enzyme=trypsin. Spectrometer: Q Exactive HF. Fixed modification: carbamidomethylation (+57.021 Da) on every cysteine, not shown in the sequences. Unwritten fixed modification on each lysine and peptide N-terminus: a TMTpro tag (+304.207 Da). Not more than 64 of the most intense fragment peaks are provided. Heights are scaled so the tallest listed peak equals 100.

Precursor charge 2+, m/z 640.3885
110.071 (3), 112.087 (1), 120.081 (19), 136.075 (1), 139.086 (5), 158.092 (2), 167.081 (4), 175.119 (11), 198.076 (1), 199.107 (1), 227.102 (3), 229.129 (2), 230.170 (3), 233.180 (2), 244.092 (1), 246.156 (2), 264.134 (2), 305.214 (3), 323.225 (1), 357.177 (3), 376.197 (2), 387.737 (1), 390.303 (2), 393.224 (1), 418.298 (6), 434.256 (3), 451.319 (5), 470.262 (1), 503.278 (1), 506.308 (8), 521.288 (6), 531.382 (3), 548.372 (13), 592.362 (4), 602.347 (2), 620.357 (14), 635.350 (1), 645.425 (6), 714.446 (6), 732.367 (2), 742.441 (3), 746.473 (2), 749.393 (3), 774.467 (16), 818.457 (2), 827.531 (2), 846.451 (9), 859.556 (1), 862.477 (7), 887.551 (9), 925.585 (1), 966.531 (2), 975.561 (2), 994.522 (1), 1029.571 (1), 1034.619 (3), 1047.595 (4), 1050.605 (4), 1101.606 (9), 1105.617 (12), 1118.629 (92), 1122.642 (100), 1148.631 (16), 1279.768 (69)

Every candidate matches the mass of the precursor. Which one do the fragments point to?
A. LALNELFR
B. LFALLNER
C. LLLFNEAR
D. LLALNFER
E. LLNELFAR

Answer: E
The b and y ions that match come to 3 for A, 3 for B, 7 for C, 5 for D and 13 for E.

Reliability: 99%
Matched peaks:
parent: 1279.768
imm. F: 120.081
b4: 774.467
y1: 175.119
b5: 887.551
y4: 506.308
y7: 862.477
b3: 645.425
b1: 418.298
tag ion: 305.214
b2: 531.382
y6: 749.393
int. LNE: 357.177
b6: 1034.619
y3-NH3: 376.197
a1: 390.303
y1-NH3: 158.092
y2-NH3: 229.129
y6-NH3: 732.367
a4: 746.473
y2: 246.156
int. LNEL: 470.262
y3: 393.224
y5: 635.350
imm. R-NH3: 112.087
a5: 859.556